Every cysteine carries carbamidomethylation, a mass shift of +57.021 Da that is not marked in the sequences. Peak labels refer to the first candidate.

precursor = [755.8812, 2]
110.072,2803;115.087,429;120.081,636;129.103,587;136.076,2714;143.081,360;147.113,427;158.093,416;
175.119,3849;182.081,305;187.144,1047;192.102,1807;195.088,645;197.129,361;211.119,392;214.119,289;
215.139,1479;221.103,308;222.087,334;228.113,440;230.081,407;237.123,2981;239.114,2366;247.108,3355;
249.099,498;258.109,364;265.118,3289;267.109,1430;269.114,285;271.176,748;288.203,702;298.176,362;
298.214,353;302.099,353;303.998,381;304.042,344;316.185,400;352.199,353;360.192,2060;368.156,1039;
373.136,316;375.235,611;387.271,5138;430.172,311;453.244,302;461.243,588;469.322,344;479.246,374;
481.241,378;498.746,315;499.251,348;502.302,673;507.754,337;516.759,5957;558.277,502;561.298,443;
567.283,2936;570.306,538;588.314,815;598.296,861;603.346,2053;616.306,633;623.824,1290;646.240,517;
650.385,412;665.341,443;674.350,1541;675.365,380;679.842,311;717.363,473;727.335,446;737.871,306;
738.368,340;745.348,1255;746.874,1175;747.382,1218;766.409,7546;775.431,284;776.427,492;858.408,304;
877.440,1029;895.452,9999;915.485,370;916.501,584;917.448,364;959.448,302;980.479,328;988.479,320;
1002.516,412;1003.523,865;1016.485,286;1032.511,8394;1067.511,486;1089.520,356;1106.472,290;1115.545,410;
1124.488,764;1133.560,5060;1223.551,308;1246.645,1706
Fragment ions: 175.119 [y1]; 288.203 [y2]; 387.271 [y3]; 502.302 [y4]; 603.346 [y5]; 766.409 [y6]; 895.452 [y7]; 1032.511 [y8]; 516.759 [y8^2]; 1133.560 [y9]; 567.283 [y9^2]; 1246.645 [y10]; 623.824 [y10^2]; 674.350 [y11^2]; 265.118 [b2]; 479.246 [b4]; 616.306 [b5]; 745.348 [b6]; 1124.488 [b9]; 1223.551 [b10]; 158.093 [y1-NH3]; 271.176 [y2-NH3]; 877.440 [y7-H2O]; 507.754 [y8-H2O^2]; 1115.545 [y9-H2O]; 558.277 [y9-H2O^2]; 665.341 [y11-H2O^2]; 247.108 [b2-H2O]; 360.192 [b3-H2O]; 461.243 [b4-H2O]; 598.296 [b5-H2O]; 727.335 [b6-H2O]; 1106.472 [b9-H2O]; 237.123 [a2]; 588.314 [a5]; 746.874 [parent-H2O^2]; 187.144 [TL-CO internal]; 197.129 [TL-H2O internal]; 211.119 [TH-CO internal]; 215.139 [TL internal]; 221.103 [TH-H2O internal]; 239.114 [TH internal]; 249.099 [HE-H2O internal]; 267.109 [HE internal]; 298.176 [TLT-H2O internal]; 316.185 [TLT internal]; 352.199 [LTH internal]; 368.156 [THE internal]; 430.172 [HEY internal]; 453.244 [TLTH internal]; 481.241 [LTHE internal]; 110.072 [H immonium]; 136.076 [Y immonium]; 747.382 [parent-H2O^2+i]
Matches:
- YTLTHEYTDVLR [high, 99%]
Elemental formula: C68H103N17O22
Backbone bonds with an ion: 11 of 11
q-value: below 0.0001
From protein: Alkanesulfonate monooxygenase (HCBAA847_2293, A0AAI8QI79)
Location: 136-147
Observed mass: 1509.748 Da
Order not shown by the fragments: none

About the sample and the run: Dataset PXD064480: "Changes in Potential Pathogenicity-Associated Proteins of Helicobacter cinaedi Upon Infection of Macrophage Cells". Sample source (organism): Helicobacter cinaedi CCUG 18818 = ATCC BAA-847. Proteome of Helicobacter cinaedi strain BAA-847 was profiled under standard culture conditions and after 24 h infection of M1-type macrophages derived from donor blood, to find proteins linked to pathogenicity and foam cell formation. The proteins were cleaved with trypsin. Mass spectrometer used: Q Exactive HF.